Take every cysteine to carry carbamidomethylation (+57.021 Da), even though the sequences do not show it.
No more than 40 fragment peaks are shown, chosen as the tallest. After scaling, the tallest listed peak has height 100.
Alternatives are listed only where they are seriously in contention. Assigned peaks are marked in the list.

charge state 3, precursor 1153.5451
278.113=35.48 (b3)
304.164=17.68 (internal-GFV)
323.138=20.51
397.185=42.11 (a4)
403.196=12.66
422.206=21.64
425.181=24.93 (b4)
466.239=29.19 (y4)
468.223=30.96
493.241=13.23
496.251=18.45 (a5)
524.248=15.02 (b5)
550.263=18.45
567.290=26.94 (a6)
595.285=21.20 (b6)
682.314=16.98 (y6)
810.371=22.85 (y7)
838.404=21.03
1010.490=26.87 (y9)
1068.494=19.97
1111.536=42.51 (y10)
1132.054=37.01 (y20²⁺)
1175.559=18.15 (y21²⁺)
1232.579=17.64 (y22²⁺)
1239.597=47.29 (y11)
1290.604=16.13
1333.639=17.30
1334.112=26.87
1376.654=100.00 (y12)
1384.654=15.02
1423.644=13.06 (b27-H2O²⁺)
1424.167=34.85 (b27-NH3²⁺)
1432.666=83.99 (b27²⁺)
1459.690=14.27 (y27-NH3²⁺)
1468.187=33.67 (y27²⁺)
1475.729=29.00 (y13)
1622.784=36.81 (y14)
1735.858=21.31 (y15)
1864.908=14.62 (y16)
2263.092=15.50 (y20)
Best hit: GYGFVAPTSDNSPTAEEIFVHQTSIQSEGAYR
Assignment confidence: 0.99
Calculated mass: 3457.6062 Da; Explained intensity: 79%; From protein: CSD domain-containing protein (PTTT1_LOCUS15343, A0A8J9TIQ7); Taxon: Phaeodactylum tricornutum; Stretches of unproven order: G1-G3, P7-D10, P13-E16, S24-I25, G29-R32

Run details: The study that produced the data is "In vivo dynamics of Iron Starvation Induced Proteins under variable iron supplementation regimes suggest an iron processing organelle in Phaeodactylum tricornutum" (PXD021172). The sample originates from Phaeodactylum tricornutum. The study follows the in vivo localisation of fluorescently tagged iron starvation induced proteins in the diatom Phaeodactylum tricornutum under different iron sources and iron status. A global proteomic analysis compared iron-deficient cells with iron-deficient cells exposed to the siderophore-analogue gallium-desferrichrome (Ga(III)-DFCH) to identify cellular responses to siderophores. Recorded for this sample: material: cells. Cleaved with trypsin. Which instrument? Q Exactive Plus.